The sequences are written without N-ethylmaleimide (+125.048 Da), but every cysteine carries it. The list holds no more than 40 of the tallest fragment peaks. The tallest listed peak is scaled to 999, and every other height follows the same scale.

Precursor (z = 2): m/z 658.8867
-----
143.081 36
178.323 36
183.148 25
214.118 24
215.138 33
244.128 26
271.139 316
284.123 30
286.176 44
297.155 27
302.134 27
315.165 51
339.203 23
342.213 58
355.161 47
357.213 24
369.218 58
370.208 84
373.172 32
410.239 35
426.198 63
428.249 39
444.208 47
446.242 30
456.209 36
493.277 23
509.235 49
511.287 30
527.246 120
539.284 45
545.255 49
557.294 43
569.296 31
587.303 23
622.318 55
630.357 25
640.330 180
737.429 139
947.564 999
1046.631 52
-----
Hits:
1. AAQVPLPASPIPR [highly likely, 90%]
Mods: none
Monoisotopic mass: 1315.7612 Da
Share of listed intensity explained: 56%
Cleavages seen: 4 of 12
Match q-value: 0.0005
Neutral mass: 1315.759 Da
Order taken from the database: P5-L6, P7-R13
Fragment matches:
-----
143.081 36 [b2]
178.323 36 [?]
183.148 25 [?]
214.118 24 [?]
215.138 33 [?]
244.128 26 [?]
271.139 316 [b3]
284.123 30 [?]
286.176 44 [?]
297.155 27 [?]
302.134 27 [?]
315.165 51 [?]
339.203 23 [?]
342.213 58 [a4]
355.161 47 [?]
357.213 24 [?]
369.218 58 [y7^2]
370.208 84 [b4]
373.172 32 [?]
410.239 35 [?]
426.198 63 [?]
428.249 39 [?]
444.208 47 [?]
446.242 30 [?]
456.209 36 [?]
493.277 23 [?]
509.235 49 [?]
511.287 30 [?]
527.246 120 [?]
539.284 45 [?]
545.255 49 [?]
557.294 43 [?]
569.296 31 [?]
587.303 23 [?]
622.318 55 [?]
630.357 25 [?]
640.330 180 [?]
737.429 139 [y7]
947.564 999 [y9]
1046.631 52 [y10]
-----

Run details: Organisms in this study: Yarrowia lipolytica and Rhodotorula toruloides. The sample: strain: IFO0880; material: cells; method: label-free data-dependent acquisition, Orbitrap Fusion Lumos. Digestion protease: trypsin. Fragmentation technique: HCD.